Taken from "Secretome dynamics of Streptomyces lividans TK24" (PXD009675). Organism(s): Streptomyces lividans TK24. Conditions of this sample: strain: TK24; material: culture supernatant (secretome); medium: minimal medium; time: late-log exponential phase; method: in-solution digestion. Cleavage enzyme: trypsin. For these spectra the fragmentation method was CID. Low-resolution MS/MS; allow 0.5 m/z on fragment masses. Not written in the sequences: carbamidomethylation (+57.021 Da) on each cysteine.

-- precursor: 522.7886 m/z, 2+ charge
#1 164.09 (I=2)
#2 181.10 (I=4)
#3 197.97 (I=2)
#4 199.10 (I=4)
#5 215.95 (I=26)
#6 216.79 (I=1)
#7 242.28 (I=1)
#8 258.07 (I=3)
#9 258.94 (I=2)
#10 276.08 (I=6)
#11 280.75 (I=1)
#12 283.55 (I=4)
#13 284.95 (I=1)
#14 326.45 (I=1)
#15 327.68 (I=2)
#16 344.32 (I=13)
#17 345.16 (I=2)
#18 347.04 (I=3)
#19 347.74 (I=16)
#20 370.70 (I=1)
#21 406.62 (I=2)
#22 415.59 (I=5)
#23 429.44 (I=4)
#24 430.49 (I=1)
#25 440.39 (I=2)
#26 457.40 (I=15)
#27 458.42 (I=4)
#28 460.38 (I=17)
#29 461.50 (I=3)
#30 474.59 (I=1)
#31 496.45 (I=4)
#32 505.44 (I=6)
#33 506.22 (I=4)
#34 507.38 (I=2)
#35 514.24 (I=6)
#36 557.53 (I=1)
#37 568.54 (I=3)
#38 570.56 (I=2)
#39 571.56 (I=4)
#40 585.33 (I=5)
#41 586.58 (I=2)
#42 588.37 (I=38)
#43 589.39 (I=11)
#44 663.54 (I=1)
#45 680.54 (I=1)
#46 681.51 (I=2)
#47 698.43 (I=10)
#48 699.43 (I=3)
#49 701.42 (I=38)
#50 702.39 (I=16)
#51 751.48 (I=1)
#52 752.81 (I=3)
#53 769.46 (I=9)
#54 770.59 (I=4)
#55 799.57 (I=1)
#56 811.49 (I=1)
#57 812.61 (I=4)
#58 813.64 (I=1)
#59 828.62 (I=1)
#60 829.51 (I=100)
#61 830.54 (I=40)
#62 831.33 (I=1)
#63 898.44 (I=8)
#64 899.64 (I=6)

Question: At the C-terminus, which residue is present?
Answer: The residue is lysine (K).

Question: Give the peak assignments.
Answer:
276.08 → y2 +EK
460.38 → y4 +IA
588.37 → y5 +Q
701.42 → y6 +I
829.51 → y7 +Q
215.95 → b2 +SQ
344.32 → b3 +Q
457.40 → b4 +I
585.33 → b5 +Q
698.43 → b6 +I
769.46 → b7 +A
898.44 → b8 +E
199.10 → b2-17
458.42 → b4 13C
461.50 → y4 13C
589.39 → y5 13C
699.43 → b6 13C
702.39 → y6 13C
770.59 → b7 13C
830.54 → y7 13C

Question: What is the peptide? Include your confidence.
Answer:
* SQQIQIAEK 0.99